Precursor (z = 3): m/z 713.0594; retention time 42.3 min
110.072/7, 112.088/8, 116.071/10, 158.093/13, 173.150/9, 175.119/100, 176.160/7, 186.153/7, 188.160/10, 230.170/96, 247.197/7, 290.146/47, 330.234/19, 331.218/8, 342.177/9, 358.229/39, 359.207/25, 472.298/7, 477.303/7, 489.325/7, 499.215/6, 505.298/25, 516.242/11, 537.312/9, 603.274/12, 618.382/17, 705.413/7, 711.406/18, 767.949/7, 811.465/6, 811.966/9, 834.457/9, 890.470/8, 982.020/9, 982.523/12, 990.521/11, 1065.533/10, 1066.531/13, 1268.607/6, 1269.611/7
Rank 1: [TMT6plex]-QFLSETEK[TMT6plex]LSPEDR
Match probability: 0.99
Elemental formula: C88[13C]8H155N21[15N]2O31 | Calculated mass: 2136.1468 Da | Share of listed intensity explained: 76% | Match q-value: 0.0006 | Protein: Ubiquitin carboxyl-terminal hydrolase isozyme L1 (Uchl1, Q9R0P9) | Precursor neutral mass: 2136.156 Da
Fragment assignments: y1 (175.119); y2 (290.146); y4 (516.242); y5 (603.274); y7^2+ (537.312); y13^2+ (890.470); b1 (358.229); b2 (505.298); b3 (618.382); b4 (705.413); b5 (834.457); b8^2+ (711.406); b9^2+ (767.949); b10^2+ (811.465); b13^2+ (982.020); y1-NH3 (158.093); y4-NH3 (499.215); a1 (330.234); a2 (477.303); immonium R-NH3 (112.088); cleaved tag (230.170); b10^2+ isotope (811.966); b13^2+ isotope (982.523)

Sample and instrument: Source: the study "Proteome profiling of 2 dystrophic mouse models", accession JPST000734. The biological material was derived from Mus musculus. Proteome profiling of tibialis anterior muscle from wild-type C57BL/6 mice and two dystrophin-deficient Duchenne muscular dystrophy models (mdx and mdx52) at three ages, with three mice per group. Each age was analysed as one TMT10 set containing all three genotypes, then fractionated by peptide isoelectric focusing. Experimental condition: strain: C57BL/6 background; material: tibialis anterior muscle; health: mixed: healthy and Duchenne muscular dystrophy models; time: 16 weeks of age; multiplexed genotypes: wild type, mdx, mdx52 (3 mice each); fraction: IEF fraction 44. The enzyme used for digestion was trypsin. Mass spectrometer Q Exactive, fragmentation HCD.